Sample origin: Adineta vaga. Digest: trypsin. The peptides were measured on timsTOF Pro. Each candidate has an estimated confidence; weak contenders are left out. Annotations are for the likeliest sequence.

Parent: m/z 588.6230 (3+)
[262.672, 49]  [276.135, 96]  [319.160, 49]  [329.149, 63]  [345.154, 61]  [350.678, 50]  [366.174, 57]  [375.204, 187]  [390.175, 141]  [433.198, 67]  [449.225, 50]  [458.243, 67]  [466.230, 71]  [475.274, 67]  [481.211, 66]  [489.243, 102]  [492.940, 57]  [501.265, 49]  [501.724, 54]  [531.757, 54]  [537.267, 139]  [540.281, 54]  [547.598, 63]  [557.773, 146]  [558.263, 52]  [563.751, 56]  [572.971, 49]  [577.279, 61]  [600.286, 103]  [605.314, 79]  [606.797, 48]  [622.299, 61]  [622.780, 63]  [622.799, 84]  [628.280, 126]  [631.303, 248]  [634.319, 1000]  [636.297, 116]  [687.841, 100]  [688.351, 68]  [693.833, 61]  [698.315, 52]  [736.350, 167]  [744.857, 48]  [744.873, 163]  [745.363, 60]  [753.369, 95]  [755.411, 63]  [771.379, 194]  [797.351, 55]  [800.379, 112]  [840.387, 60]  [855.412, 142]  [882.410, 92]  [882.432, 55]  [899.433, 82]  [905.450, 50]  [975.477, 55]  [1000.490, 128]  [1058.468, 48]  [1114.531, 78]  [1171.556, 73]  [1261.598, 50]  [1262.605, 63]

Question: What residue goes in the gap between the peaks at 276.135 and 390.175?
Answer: They sit 114.040 apart, and that matches asparagine (N) (residue mass 114.043).

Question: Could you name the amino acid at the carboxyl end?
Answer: K (lysine).

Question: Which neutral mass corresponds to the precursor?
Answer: From (m/z − 1.00728) × 3 we get 1762.847 Da.

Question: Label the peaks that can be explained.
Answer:
634.319 → y6
631.303 → y11++
771.379 → y7
375.204 → internal NIF
736.350 → y13-NH3++
744.873 → y13++
557.773 → y10++
390.175 → b3
537.267 → y5
1000.490 → y9
800.379 → b14-H2O++
489.243 → internal NIFN
687.841 → y12++
276.135 → b2
753.369 → y7-H2O
882.410 → y8-NH3
622.799 → y11-H2O++ isotope
899.433 → y8
1114.531 → y10
466.230 → y4
1262.605 → y11 isotope
622.780 → y11-NH3++
622.299 → y11-H2O++
882.432 → precursor++
975.477 → b8-H2O
1261.598 → y11
319.160 → y3

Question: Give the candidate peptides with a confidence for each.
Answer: FQNIFNTQHPAFDGK
Est. probability: 99%
Could also be: none close

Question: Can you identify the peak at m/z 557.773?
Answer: m/z 557.773 is assigned as y10++, that is, the last 10 residues (NTQHPAFDGK), charge 2+.